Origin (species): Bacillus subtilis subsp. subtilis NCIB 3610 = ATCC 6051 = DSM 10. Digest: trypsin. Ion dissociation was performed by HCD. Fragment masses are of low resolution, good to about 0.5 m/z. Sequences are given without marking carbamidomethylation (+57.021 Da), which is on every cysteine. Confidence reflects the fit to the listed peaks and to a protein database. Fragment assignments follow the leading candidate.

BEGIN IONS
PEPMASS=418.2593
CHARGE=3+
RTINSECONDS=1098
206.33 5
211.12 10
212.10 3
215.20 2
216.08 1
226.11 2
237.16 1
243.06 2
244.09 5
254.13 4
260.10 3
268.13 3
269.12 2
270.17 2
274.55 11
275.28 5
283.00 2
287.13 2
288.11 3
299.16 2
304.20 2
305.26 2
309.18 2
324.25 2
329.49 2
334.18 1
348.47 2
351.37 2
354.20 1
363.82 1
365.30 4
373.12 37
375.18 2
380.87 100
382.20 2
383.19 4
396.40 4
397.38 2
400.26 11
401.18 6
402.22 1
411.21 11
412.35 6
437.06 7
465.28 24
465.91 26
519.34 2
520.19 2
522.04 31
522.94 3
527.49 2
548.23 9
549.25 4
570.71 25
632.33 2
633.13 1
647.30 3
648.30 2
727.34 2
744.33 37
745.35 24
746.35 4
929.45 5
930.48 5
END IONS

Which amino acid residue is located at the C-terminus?
The residue is arginine (R).

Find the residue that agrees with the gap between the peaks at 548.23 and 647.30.
Spacing 99.07 -> valine (V), residue mass 99.07.

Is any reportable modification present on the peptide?
Modifications to report: none.

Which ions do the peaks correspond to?
ion	m/z
y3	411.21
y4	548.23
y4 2+	274.55
y5	647.30
y6	744.33
y6 2+	373.12
y8	929.45
y8 2+	465.28
y9 2+	522.04
y10 2+	570.71
y10 3+	380.87
b2	211.12
y4 isotope	549.25
y5 isotope	648.30

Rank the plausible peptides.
{"IPIGKPVHHVR": "very strong"}